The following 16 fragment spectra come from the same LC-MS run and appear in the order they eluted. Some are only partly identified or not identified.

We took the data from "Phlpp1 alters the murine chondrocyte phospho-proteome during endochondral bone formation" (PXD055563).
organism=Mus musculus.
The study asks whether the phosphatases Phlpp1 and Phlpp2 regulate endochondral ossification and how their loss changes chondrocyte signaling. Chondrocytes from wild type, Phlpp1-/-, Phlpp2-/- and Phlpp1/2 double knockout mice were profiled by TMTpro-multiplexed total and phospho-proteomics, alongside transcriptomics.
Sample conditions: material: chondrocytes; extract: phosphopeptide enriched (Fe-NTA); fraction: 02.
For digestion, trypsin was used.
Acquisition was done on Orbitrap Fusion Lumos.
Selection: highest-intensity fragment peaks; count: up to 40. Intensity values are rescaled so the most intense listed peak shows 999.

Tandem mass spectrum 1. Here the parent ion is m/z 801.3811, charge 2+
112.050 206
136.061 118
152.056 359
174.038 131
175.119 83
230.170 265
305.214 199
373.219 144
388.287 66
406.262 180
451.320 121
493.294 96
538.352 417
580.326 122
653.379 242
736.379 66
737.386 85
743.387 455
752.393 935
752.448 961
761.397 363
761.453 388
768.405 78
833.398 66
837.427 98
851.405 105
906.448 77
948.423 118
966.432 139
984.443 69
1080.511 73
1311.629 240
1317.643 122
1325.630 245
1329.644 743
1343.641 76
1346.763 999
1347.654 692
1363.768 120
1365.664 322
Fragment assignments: 451.320 -> y(1) | 538.352 -> y(2) | 653.379 -> y(3) | 768.405 -> y(4) | 406.262 -> b(1) | 493.294 -> b(2) | 580.326 -> b(3) | 837.427 -> y(5)-H3PO4 | 736.379 -> b(5)-H3PO4 | 851.405 -> b(6)-H3PO4 | 966.432 -> b(7)-H3PO4 | 752.393 -> p-H3PO4^2 | 305.214 -> whole tag
Top candidate: (tmtpro)-TSSSS(ph)DDSK(tmtpro), probability 0.75; else (tmtpro)-TSSS(ph)SDDSK(tmtpro), probability 0.25

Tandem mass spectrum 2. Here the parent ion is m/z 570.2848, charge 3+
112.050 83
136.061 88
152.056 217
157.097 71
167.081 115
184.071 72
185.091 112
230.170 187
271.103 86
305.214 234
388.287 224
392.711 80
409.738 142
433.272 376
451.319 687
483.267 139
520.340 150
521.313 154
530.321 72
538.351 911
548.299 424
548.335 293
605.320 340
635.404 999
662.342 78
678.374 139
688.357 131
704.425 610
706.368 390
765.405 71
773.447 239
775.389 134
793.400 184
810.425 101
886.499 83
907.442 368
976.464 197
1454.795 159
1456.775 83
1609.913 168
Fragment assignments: 451.319 -> y(1) | 538.351 -> y(2) | 635.404 -> y(3) | 433.272 -> b(1) | 548.299 -> b(2) | 605.320 -> b(3) | 706.368 -> b(4) | 793.400 -> b(5) | 907.442 -> b(6) | 520.340 -> y(2)-H2O | 704.425 -> y(4)-H3PO4 | 409.738 -> y(5)-H3PO4^2 | 688.357 -> b(4)-H2O | 775.389 -> b(5)-H2O | 976.464 -> b(7)-H3PO4 | 678.374 -> a(4) | 765.405 -> a(5) | 157.097 -> internal PS-CO | 167.081 -> internal PS-H2O | 185.091 -> internal PS | 305.214 -> whole tag
Top candidate: (tmtpro)-QDGTSNS(ph)PSK(tmtpro), probability 0.99

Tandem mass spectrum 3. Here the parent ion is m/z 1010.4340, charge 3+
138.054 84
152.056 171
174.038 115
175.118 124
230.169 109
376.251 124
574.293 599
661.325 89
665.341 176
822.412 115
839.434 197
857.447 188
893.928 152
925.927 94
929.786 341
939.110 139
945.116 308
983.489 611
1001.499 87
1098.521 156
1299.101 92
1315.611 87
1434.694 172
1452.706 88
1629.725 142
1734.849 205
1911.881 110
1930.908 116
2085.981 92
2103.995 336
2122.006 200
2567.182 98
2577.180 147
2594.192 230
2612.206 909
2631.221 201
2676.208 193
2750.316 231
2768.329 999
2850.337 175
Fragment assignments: 175.118 -> y(1) | 574.293 -> y(5) | 661.325 -> y(6) | 857.447 -> y(8) | 376.251 -> b(1) | 665.341 -> b(4) | 839.434 -> y(8)-H2O | 983.489 -> y(10)-H3PO4 | 1098.521 -> y(11)-H3PO4 | 1452.706 -> y(15)-H3PO4 | 925.927 -> b(16)-H3PO4^2
Top candidate: (tmtpro)-ASSDGEGT(ph)M(ox)SRPASVDGS(ph)PVSPSTNR, probability 0.45; else (tmtpro)-ASSDGEGTM(ox)S(ph)RPASVDGS(ph)PVSPSTNR, probability 0.30; else (tmtpro)-ASS(ph)DGEGTM(ox)SRPASVDGS(ph)PVSPSTNR, probability 0.05; else another sequence or form, probability 0.20

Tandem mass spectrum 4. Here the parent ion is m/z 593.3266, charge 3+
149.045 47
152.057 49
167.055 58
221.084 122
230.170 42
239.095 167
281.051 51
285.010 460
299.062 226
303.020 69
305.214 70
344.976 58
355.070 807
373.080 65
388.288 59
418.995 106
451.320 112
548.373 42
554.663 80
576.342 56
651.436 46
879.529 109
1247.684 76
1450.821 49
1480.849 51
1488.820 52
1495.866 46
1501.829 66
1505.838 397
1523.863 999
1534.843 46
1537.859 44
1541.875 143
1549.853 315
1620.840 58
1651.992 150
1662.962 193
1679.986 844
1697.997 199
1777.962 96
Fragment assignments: 451.320 -> y(1) | 651.436 -> y(3) | 879.529 -> y(5) | 576.342 -> b(2) | 1777.962 -> p | 305.214 -> whole tag
Top candidate: (tmtpro)-RDRS(ph)PMSLK(tmtpro), probability 0.90

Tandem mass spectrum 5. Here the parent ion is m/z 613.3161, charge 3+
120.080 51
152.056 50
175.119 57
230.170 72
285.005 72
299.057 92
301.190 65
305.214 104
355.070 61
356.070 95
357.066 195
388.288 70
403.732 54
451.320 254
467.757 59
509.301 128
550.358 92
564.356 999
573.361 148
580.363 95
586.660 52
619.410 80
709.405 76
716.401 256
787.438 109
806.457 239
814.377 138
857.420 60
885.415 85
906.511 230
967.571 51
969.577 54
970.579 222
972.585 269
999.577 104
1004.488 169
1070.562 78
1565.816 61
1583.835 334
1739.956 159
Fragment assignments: 451.320 -> y(1) | 580.363 -> y(2) | 709.405 -> y(3) | 806.457 -> y(4) | 403.732 -> y(4)^2 | 814.377 -> b(4) | 885.415 -> b(5) | 301.190 -> b(3)-H3PO4^2 | 716.401 -> b(4)-H3PO4 | 787.438 -> b(5)-H3PO4 | 467.757 -> b(6)-H3PO4^2 | 857.420 -> a(5) | 120.080 -> imm. F | 305.214 -> whole tag
Top candidate: (tmtpro)-RAS(ph)DAFPEEK(tmtpro), probability 0.99

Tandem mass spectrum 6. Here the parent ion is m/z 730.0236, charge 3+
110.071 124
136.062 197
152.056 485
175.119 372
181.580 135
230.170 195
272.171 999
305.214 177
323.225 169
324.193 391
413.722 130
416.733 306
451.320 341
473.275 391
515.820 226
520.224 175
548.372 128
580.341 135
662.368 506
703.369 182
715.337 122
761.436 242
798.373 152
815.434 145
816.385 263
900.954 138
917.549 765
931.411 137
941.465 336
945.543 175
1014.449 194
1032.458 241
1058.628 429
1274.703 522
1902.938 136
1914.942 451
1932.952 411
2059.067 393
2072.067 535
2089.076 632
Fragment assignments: 175.119 -> y(1) | 272.171 -> y(2) | 324.193 -> b(3)^2 | 416.733 -> b(5)^2 | 945.543 -> b(6) | 473.275 -> b(6)^2 | 1058.628 -> b(7) | 580.341 -> b(8)^2 | 1274.703 -> b(9) | 715.337 -> y(7)-H3PO4 | 816.385 -> y(8)-H3PO4 | 931.411 -> y(9)-H3PO4 | 1032.458 -> y(10)-H3PO4 | 815.434 -> b(5)-NH3 | 917.549 -> a(6) | 305.214 -> whole tag
Top candidate: (tmtpro)-RADANLLTDTGTESS(ph)PR, probability 0.80; else (tmtpro)-RADANLLTDTGTES(ph)SPR, probability 0.15; else (tmtpro)-RADANLLTDTGT(ph)ESSPR, probability 0.05

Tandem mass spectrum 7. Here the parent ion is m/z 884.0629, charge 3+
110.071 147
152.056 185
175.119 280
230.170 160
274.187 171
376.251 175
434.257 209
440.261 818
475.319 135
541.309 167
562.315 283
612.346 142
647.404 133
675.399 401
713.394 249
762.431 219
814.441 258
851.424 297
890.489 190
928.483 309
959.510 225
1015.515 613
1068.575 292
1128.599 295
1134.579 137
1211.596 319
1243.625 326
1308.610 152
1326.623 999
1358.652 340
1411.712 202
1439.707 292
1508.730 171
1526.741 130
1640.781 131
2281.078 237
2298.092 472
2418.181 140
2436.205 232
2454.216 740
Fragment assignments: 175.119 -> y(1) | 274.187 -> y(2) | 434.257 -> b(1) | 562.315 -> b(3) | 675.399 -> b(4) | 762.431 -> b(5) | 890.489 -> b(6) | 440.261 -> y(4)-H3PO4 | 541.309 -> y(5)-H3PO4 | 612.346 -> y(6)-H3PO4 | 713.394 -> y(7)-H3PO4 | 814.441 -> y(8)-H3PO4 | 928.483 -> y(9)-H3PO4 | 1015.515 -> y(10)-H3PO4 | 1128.599 -> y(11)-H3PO4 | 1243.625 -> y(12)-H3PO4 | 1358.652 -> y(13)-H3PO4 | 959.510 -> b(7)-H3PO4 | 1211.596 -> b(9)-H3PO4 | 1326.623 -> b(10)-H3PO4 | 1439.707 -> b(11)-H3PO4 | 1526.741 -> b(12)-H3PO4 | 1640.781 -> b(13)-H3PO4 | 647.404 -> a(4) | 110.071 -> imm. H
Top candidate: (tmtpro)-EAGLSQS(ph)HDDLSNTTATPS(ph)VR, probability 0.95

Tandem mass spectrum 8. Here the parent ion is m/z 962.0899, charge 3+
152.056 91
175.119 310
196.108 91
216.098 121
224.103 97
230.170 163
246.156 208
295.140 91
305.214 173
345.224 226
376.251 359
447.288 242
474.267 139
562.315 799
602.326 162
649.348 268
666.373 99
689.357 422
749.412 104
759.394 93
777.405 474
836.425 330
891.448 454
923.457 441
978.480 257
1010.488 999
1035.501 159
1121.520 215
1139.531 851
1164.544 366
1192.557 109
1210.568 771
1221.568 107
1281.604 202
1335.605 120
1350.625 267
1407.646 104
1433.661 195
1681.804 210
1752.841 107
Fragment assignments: 175.119 -> y(1) | 246.156 -> y(2) | 345.224 -> y(3) | 474.267 -> y(4) | 602.326 -> y(5) | 689.357 -> y(6) | 836.425 -> y(7) | 923.457 -> y(8) | 1010.488 -> y(9) | 1139.531 -> y(10) | 1210.568 -> y(11) | 1281.604 -> y(12) | 376.251 -> b(1) | 447.288 -> b(2) | 562.315 -> b(3) | 649.348 -> b(4) | 777.405 -> b(5) | 891.448 -> b(6) | 978.480 -> b(7) | 1035.501 -> b(8) | 1164.544 -> b(9) | 1221.568 -> b(10) | 1335.605 -> b(11) | 1121.520 -> y(10)-H2O | 1192.557 -> y(11)-H2O | 1350.625 -> y(13)-H3PO4 | 759.394 -> b(5)-H2O | 749.412 -> a(5) | 216.098 -> internal SQ | 305.214 -> whole tag
Top candidate: (tmtpro)-AADSQNSGEGNTS(ph)AAESSFSQEVAR, probability 0.95

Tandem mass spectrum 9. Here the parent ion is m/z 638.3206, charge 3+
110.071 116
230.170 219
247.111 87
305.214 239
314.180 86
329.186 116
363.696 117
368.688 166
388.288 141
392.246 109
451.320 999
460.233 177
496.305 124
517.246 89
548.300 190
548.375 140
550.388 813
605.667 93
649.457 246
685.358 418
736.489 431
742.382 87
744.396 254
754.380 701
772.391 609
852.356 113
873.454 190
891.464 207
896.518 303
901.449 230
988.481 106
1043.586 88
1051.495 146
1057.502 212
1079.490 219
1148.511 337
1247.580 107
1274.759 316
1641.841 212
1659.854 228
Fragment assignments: 451.320 -> y(1) | 550.388 -> y(2) | 649.457 -> y(3) | 736.489 -> y(4) | 896.518 -> y(5) | 1043.586 -> y(6) | 392.246 -> b(1) | 548.300 -> b(3)-H3PO4 | 685.358 -> b(4)-H3PO4 | 772.391 -> b(5)-H3PO4 | 852.356 -> b(5)-H2O | 460.233 -> b(6)-H3PO4^2 | 1079.490 -> b(7)-H3PO4 | 605.667 -> p-H3PO4^3 | 110.071 -> imm. H | 305.214 -> whole tag
Top candidate: (tmtpro)-SSS(ph)HSFC(cam)SVVK(tmtpro), probability 0.50; else (tmtpro)-SS(ph)SHSFC(cam)SVVK(tmtpro), probability 0.45

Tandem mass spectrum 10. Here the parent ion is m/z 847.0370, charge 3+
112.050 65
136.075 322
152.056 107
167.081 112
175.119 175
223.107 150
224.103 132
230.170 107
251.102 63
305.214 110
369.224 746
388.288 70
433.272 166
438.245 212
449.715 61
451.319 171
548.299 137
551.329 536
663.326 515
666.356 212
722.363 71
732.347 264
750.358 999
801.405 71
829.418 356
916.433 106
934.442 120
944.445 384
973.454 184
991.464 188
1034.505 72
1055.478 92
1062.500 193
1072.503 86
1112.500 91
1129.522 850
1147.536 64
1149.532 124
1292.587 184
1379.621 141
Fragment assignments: 175.119 -> y(1) | 369.224 -> y(3) | 433.272 -> b(1) | 548.299 -> b(2) | 663.326 -> b(3) | 750.358 -> b(4) | 934.442 -> b(6) | 991.464 -> b(7) | 1062.500 -> b(8) | 1149.532 -> b(9) | 438.245 -> y(4)-H3PO4 | 551.329 -> y(5)-H3PO4 | 666.356 -> y(6)-H3PO4 | 829.418 -> y(7)-H3PO4 | 944.445 -> y(8)-H3PO4 | 1072.503 -> y(9)-H3PO4 | 1129.522 -> y(10)-H3PO4 | 1292.587 -> y(11)-H3PO4 | 1379.621 -> y(12)-H3PO4 | 732.347 -> b(4)-H2O | 916.433 -> b(6)-H2O | 973.454 -> b(7)-H2O | 722.363 -> a(4) | 1034.505 -> a(8) | 223.107 -> internal SY-CO | 251.102 -> internal SY | 136.075 -> imm. Y | 305.214 -> whole tag
Top candidate: (tmtpro)-QDDSPSGASYGQDYDLS(ph)PPR, probability 0.99

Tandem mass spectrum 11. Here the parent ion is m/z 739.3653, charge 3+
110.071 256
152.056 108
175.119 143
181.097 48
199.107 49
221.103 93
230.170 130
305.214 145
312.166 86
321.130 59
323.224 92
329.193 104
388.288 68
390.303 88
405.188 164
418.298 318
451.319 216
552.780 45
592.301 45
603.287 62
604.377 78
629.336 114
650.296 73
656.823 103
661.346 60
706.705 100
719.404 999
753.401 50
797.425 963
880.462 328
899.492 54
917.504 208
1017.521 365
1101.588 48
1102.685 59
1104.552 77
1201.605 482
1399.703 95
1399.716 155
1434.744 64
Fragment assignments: 175.119 -> y(1) | 329.193 -> y(3) | 629.336 -> y(7) | 797.425 -> y(9) | 650.296 -> y(13)^2 | 418.298 -> b(1) | 604.377 -> b(2) | 719.404 -> b(3) | 917.504 -> b(5) | 1101.588 -> b(7) | 312.166 -> y(3)-NH3 | 880.462 -> y(10)-H3PO4 | 1017.521 -> y(11)-H3PO4 | 1104.552 -> y(12)-H3PO4 | 552.780 -> y(12)-H3PO4^2 | 1201.605 -> y(13)-H3PO4 | 1399.703 -> y(15)-H3PO4 | 899.492 -> b(5)-H2O | 661.346 -> b(9)-H3PO4^2 | 390.303 -> a(1) | 706.705 -> p-H3PO4^3 | 181.097 -> internal PT-H2O | 199.107 -> internal PT | 110.071 -> imm. H | 305.214 -> whole tag
Top candidate: (tmtpro)-IWDPTPSHT(ph)PAGAATPGR, probability 0.99

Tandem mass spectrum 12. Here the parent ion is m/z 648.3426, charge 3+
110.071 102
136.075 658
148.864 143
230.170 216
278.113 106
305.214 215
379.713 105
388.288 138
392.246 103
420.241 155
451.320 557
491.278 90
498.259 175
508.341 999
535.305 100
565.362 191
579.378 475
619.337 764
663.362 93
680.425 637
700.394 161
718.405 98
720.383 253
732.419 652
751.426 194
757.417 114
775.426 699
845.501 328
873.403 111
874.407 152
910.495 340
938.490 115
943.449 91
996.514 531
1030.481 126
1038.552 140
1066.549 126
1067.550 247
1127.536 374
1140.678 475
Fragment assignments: 451.320 -> y(1) | 508.341 -> y(2) | 579.378 -> y(3) | 680.425 -> y(4) | 392.246 -> b(1) | 873.403 -> b(6) | 718.405 -> b(5)-H3PO4 | 775.426 -> b(6)-H3PO4 | 938.490 -> b(7)-H3PO4 | 1066.549 -> b(9)-H3PO4 | 278.113 -> internal GYG | 136.075 -> imm. Y | 305.214 -> whole tag
Top candidate: (tmtpro)-SLS(ph)GSGYGAVTAGK(tmtpro), probability 0.70; else (tmtpro)-SLSGS(ph)GYGAVTAGK(tmtpro), probability 0.25

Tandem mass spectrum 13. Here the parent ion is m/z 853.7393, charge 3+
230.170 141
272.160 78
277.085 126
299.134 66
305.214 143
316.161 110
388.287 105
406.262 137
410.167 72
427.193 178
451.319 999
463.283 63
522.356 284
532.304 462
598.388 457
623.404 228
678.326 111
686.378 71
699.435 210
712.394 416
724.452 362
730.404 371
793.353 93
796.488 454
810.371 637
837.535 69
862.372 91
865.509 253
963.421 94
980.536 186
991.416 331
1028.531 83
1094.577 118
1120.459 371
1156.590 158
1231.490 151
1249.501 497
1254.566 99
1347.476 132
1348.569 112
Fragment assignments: 451.319 -> y(1) | 598.388 -> y(2) | 699.435 -> y(3) | 796.488 -> y(4) | 406.262 -> b(1) | 463.283 -> b(2) | 1254.566 -> b(9) | 865.509 -> y(5)-H3PO4 | 980.536 -> y(6)-H3PO4 | 1094.577 -> y(7)-H3PO4 | 532.304 -> b(3)-H3PO4 | 730.404 -> b(5)-H3PO4 | 810.371 -> b(5)-H2O | 1028.531 -> b(8)-H3PO4 | 1156.590 -> b(9)-H3PO4 | 299.134 -> internal PSN | 427.193 -> internal PSNQ | 305.214 -> whole tag
Top candidate: (tmtpro)-TGS(ph)PTPSNQLNDS(ph)PTFK(tmtpro), probability 0.98

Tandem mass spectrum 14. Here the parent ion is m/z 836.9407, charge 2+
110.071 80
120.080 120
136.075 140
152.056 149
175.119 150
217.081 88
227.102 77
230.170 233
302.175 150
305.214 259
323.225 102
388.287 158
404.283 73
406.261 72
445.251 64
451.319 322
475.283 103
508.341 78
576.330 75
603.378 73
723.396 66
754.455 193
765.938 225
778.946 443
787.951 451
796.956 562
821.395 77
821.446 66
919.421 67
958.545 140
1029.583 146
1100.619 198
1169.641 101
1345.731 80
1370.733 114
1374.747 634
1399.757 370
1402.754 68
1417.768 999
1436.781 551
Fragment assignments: 175.119 -> y(1) | 445.251 -> y(4) | 754.455 -> y(7) | 958.545 -> y(9) | 1029.583 -> y(10) | 1100.619 -> y(11) | 406.261 -> b(1) | 919.421 -> b(6) | 1169.641 -> y(12)-H3PO4 | 475.283 -> b(2)-H3PO4 | 821.446 -> b(6)-H3PO4 | 787.951 -> p-H3PO4^2 | 120.080 -> imm. F | 305.214 -> whole tag
Top candidate: (tmtpro)-TS(ph)AAGFPLVAAQR, probability 0.99

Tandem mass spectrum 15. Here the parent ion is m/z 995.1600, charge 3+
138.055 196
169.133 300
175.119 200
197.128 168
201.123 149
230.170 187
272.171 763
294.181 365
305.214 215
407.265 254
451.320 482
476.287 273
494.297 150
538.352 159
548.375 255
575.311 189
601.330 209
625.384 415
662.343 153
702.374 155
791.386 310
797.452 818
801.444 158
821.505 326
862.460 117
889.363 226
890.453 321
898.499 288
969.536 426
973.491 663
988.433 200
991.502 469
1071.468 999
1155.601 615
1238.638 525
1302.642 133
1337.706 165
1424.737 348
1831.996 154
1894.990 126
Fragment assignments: 175.119 -> y(1) | 272.171 -> y(2) | 601.330 -> y(5) | 797.452 -> y(7) | 898.499 -> y(8) | 969.536 -> y(9) | 1155.601 -> y(11) | 1302.642 -> y(12) | 1894.990 -> y(18) | 889.363 -> b(5) | 988.433 -> b(6) | 1238.638 -> y(12)-CH4SO | 1337.706 -> y(13)-CH4SO | 1424.737 -> y(14)-CH4SO | 575.311 -> b(3)-H3PO4 | 662.343 -> b(4)-H3PO4 | 791.386 -> b(5)-H3PO4 | 890.453 -> b(6)-H3PO4 | 991.502 -> b(7)-H3PO4 | 1071.468 -> b(7)-H2O | 169.133 -> internal PV-CO | 197.128 -> internal PV | 201.123 -> internal VT | 294.181 -> internal PPV | 407.265 -> internal PPVL | 494.297 -> internal PPVLS | 305.214 -> whole tag
Top candidate: (tmtpro)-SNS(ph)SEVTPPVLSVM(ox)GEATPVSIEPR, probability 0.55; else (tmtpro)-SNSS(ph)EVTPPVLSVM(ox)GEATPVSIEPR, probability 0.25; else (tmtpro)-S(ph)NSSEVTPPVLSVM(ox)GEATPVSIEPR, probability 0.20

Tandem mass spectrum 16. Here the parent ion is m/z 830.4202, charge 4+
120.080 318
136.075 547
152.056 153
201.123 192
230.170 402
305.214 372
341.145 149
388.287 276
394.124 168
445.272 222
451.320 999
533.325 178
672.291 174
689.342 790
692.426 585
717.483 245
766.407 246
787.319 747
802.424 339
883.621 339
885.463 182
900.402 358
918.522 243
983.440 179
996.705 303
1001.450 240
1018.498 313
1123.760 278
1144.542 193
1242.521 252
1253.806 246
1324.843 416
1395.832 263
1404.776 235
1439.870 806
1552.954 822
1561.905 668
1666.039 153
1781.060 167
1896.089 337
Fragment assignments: 451.320 -> y(1) | 692.426 -> y(4) | 918.522 -> y(6) | 766.407 -> b(5) | 120.080 -> imm. F | 305.214 -> whole tag
Top candidate: (tmtpro)-AVGSM(ox)PT(ph)AGSAGSVPENLNLFPEPGSK(tmtpro), probability 0.30; else (tmtpro)-AVGSM(ox)PTAGS(ph)AGSVPENLNLFPEPGSK(tmtpro), probability 0.15; else (tmtpro)-AVGSM(ox)PTAGSAGS(ph)VPENLNLFPEPGSK(tmtpro), probability 0.05; else another sequence or form, probability 0.50